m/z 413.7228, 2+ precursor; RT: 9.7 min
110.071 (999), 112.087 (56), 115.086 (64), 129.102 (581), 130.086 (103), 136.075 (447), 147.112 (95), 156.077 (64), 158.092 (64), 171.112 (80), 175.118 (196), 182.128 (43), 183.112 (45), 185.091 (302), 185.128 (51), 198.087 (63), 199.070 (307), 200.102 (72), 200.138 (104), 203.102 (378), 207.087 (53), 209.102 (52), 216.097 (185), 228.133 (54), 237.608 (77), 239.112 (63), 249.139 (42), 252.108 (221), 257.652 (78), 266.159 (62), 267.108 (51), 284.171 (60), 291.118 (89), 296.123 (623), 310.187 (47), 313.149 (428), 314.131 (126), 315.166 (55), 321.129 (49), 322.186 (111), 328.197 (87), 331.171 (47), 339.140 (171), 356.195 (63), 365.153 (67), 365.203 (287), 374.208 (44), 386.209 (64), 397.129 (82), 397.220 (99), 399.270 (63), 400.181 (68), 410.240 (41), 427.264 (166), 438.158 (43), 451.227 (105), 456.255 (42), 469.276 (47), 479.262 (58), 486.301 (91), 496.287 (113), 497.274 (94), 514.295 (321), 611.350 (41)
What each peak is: y2 216.097 | y3 313.149 | y4 400.181 | b2 200.138 | b3 328.197 | b4 427.264 | b5 514.295 | b5^2 257.652 | b6 611.350 | y2-H2O 198.087 | y2-NH3 199.070 | y3-NH3 296.123 | b2-H2O 182.128 | b2-NH3 183.112 | b3-H2O 310.187 | b4-NH3 410.240 | b5-H2O 496.287 | b5-NH3 497.274 | b5-NH3^2 249.139 | a4 399.270 | a5 486.301 | internal QVS 315.166
Interpretation: KAQVSPQS(-h2o)
Match probability: 0.90
Modifications: dehydration on S8
Calculated mass: 825.4345 Da
Precursor error: -4.1 ppm
Bonds covered: 5 of 7
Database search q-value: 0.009
Source protein: Serine/arginine repetitive matrix protein 1 (SRRM1, Q8IYB3)
Organism: Homo sapiens

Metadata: This sample is of Homo sapiens origin. Conditions of this sample: strain: A549; material: cell lysate immunoprecipitate; genotype: FGFR3 overexpression; extract: anti-FLAG immunoprecipitation. Proteins were proteolysed with trypsin. Tandem mass spectra were obtained on Orbitrap Exploris 480 by means of HCD fragmentation.